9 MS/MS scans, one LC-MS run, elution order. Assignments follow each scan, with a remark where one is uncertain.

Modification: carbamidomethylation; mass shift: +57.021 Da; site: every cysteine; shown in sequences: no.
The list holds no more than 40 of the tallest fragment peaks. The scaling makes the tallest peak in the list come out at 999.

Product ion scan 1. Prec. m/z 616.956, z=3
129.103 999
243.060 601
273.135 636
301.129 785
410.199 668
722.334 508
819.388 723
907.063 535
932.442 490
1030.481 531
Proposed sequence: EFDDLPLAEQREACR (prob. 50%)
Peak assignments: 410.199 is y6++ | 722.334 is b12++ | 819.388 is y6 | 1030.481 is b9

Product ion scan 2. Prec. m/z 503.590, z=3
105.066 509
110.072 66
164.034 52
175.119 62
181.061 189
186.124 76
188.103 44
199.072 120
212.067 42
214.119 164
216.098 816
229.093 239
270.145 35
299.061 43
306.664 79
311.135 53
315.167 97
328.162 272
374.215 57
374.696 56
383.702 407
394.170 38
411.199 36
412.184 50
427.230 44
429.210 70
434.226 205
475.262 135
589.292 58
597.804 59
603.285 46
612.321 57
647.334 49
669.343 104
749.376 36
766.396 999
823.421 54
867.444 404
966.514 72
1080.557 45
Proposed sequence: SQVNNVTPGHTAQR (prob. 99%)
Mods: none | Formula: C61H101N23O22 | Monoisotopic mass: 1507.7492 Da | Residues the ladder does not order: S1-Q2, A12-Q13
Peak assignments: 110.072 is immonium H | 175.119 is y1 | 186.124 is VN-CO internal | 188.103 is a2 | 199.072 is b2-NH3 | 214.119 is VN internal | 216.098 is b2 | 229.093 is NN internal | 306.664 is y5++ | 315.167 is b3 | 328.162 is VNN internal | 374.215 is y3 | 374.696 is y7-H2O++ | 383.702 is y7++ | 411.199 is b4-H2O | 412.184 is b4-NH3 | 427.230 is VNNV internal | 429.210 is b4 | 434.226 is y8++ | 475.262 is y4 | 589.292 is y11-NH3++ | 597.804 is y11++ | 612.321 is y5 | 647.334 is y12++ | 669.343 is y6 | 749.376 is y7-NH3 | 766.396 is y7 | 867.444 is y8 | 966.514 is y9 | 1080.557 is y10

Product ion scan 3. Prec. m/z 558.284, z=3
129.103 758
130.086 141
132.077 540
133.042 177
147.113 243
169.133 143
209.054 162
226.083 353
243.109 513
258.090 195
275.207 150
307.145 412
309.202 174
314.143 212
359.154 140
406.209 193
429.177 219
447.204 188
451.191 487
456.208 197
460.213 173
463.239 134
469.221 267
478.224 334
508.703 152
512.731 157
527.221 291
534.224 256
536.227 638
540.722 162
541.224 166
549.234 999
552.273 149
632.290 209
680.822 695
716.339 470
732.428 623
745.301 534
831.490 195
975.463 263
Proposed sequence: GDEKEEGPVTEQVKK (prob. 90%)
Mods: none | Formula: C70H117N19O28 | Monoisotopic mass: 1671.8315 Da | Residues the ladder does not order: G1-G7, T10-V13
Peak assignments: 129.103 is y1-H2O | 130.086 is y1-NH3 | 147.113 is y1 | 275.207 is y2 | 512.731 is b10-H2O++ | 541.224 is b5-H2O | 552.273 is precursor-H2O+++ | 732.428 is y6 | 745.301 is b7 | 831.490 is y7

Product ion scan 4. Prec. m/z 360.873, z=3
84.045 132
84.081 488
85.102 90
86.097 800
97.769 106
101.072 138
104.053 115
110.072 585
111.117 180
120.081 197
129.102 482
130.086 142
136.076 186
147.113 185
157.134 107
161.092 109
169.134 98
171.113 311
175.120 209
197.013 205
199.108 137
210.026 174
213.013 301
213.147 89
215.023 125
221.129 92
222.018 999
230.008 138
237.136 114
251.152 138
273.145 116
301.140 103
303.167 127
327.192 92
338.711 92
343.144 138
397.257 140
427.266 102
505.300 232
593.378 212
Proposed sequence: TPTSTPVHLK (prob. 90%)
Mods: none | Formula: C48H81N13O15 | Monoisotopic mass: 1079.5975 Da | Residues the ladder does not order: T3-T5, P6-V7, H8-L9
Peak assignments: 84.081 is immonium K-NH3 | 86.097 is immonium L/I | 110.072 is immonium H | 129.102 is y1-H2O | 130.086 is y1-NH3 | 147.113 is y1 | 171.113 is a2 | 199.108 is b2 | 327.192 is y9+++ | 338.711 is y6-H2O++ | 397.257 is y3 | 593.378 is y5

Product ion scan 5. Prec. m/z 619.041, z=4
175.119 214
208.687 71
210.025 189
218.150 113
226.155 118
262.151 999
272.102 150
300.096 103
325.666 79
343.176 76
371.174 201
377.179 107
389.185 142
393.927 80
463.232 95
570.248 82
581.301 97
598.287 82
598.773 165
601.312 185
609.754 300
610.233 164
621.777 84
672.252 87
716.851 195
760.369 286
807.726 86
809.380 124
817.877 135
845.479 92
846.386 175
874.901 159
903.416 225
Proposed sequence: GPKPGSGSGGGDSSEREGPEETSLAK (prob. 90%)
Mods: none | Formula: C99H161N31O43 | Monoisotopic mass: 2472.1365 Da | Residues the ladder does not order: G1-G7, S14-L24, A25-K26
Peak assignments: 218.150 is y2 | 325.666 is b8-H2O++ | 343.176 is REG internal | 581.301 is b7 | 716.851 is y13++ | 760.369 is y14++ | 809.380 is y15-NH3++ | 817.877 is y15++ | 846.386 is y16++ | 874.901 is y17++ | 903.416 is y18++

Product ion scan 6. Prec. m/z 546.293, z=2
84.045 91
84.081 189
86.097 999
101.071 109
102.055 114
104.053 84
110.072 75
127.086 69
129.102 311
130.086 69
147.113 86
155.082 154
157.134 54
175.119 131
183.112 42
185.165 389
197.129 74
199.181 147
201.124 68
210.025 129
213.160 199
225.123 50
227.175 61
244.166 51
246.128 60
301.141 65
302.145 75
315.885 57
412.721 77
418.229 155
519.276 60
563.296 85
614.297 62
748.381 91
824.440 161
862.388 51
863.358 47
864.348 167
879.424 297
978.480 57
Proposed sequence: IVMTQTPSSK (prob. 99%)
Mods: none | Formula: C46H82N12O16S | Monoisotopic mass: 1090.5692 Da | Residues the ladder does not order: T4-Q5, P7-S9
Peak assignments: 84.045 is immonium Q-NH3 | 84.081 is immonium K-NH3 | 86.097 is immonium L/I | 101.071 is immonium Q | 104.053 is immonium M | 129.102 is y1-H2O | 130.086 is y1-NH3 | 147.113 is y1 | 185.165 is a2 | 213.160 is b2 | 418.229 is y4 | 519.276 is y5 | 748.381 is y7 | 862.388 is y8-NH3 | 879.424 is y8 | 978.480 is y9

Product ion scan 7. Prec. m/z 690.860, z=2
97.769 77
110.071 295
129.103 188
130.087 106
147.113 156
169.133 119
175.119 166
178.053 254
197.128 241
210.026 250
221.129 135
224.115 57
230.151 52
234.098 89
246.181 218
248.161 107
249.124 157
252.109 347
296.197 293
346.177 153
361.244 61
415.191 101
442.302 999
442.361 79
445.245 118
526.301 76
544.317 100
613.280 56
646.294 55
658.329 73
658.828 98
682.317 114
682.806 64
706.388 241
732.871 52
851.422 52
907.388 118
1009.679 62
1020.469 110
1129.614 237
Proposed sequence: GGHPQDESVILTK (prob. 90%)
Mods: none | Formula: C59H97N17O21 | Monoisotopic mass: 1379.7045 Da | Residues the ladder does not order: G1-H3, P4-V9
Peak assignments: 110.071 is immonium H | 129.103 is y1-H2O | 130.087 is y1-NH3 | 147.113 is y1 | 224.115 is a3 | 230.151 is y2-H2O | 234.098 is b3-H2O | 248.161 is y2 | 252.109 is b3 | 361.244 is y3 | 907.388 is b9 | 1020.469 is b10 | 1129.614 is y10

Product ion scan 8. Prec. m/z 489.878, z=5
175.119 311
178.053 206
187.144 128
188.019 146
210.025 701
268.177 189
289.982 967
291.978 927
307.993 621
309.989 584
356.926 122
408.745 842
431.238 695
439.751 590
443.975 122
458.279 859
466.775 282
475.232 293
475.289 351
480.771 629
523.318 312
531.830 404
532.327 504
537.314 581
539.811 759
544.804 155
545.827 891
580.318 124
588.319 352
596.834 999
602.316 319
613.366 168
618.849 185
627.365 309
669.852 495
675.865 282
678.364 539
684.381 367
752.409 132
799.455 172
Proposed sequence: KRPGGRPEVIYNYVQRPFIR (prob. 90%)
Mods: none | Formula: C112H177N35O27 | Monoisotopic mass: 2444.3553 Da | Residues the ladder does not order: K1-E8, V9-I10, Q15-R16, P17-I19
Peak assignments: 175.119 is y1 | 268.177 is b2-NH3 | 408.745 is y6++ | 431.238 is b8-NH3++ | 439.751 is b8++ | 458.279 is y7++ | 480.771 is b9-NH3++ | 532.327 is y4 | 537.314 is b10-NH3++ | 539.811 is y8++ | 545.827 is b10++ | 588.319 is y9-NH3++ | 596.834 is y9++ | 602.316 is PEVIY internal | 618.849 is b11-NH3++ | 627.365 is b11++ | 669.852 is y10-NH3++ | 675.865 is b12-NH3++ | 678.364 is y10++ | 684.381 is b12++ | 799.455 is y6-NH3

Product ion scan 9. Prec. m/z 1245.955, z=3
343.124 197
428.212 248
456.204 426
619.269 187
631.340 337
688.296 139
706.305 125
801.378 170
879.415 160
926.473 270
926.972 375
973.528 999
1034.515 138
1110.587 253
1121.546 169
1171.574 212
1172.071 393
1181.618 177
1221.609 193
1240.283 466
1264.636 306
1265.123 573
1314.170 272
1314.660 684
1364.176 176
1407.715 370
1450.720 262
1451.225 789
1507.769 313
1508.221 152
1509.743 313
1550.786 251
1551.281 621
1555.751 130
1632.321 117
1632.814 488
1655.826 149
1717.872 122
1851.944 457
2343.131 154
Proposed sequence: QSSGLYSLSSVVSVTSSSQPVTCNVAHPATNTKVDK (prob. 90%)
Mods: only the fixed ones | Formula: C157H259N45O58S | Monoisotopic mass: 3734.8421 Da | Residues the ladder does not order: Q1-L5, S7-L8, S9-V11, S13-V14, T15-Q19, P20-V21, T22-V25, P28-K36
Peak assignments: 343.124 is b4-NH3 | 456.204 is b5-NH3 | 619.269 is b6-NH3 | 706.305 is b7-NH3 | 926.473 is y17++ | 926.972 is y17++ iso1 | 973.528 is y9 | 1110.587 is y10 | 1171.574 is y22++ | 1172.071 is y22++ iso1 | 1181.618 is y11 | 1240.283 is precursor-NH3+++ | 1264.636 is y24++ | 1314.170 is y25++ | 1314.660 is y25++ iso1 | 1450.720 is y28++ | 1451.225 is y28++ iso1 | 1508.221 is b30-NH3++ | 1550.786 is y30++ | 1551.281 is y30++ iso1 | 1632.321 is y31++ | 1655.826 is y15 | 1851.944 is y17

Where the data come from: Sample origin: Mus musculus. Experimental condition: material: embryonic stem cells; genotype: Usp7 knockout; treatment: anti-USP7 immunoprecipitation; extract: USP7 immunoprecipitate. The protein sample was treated with trypsin for digestion. MS used: Q Exactive Plus.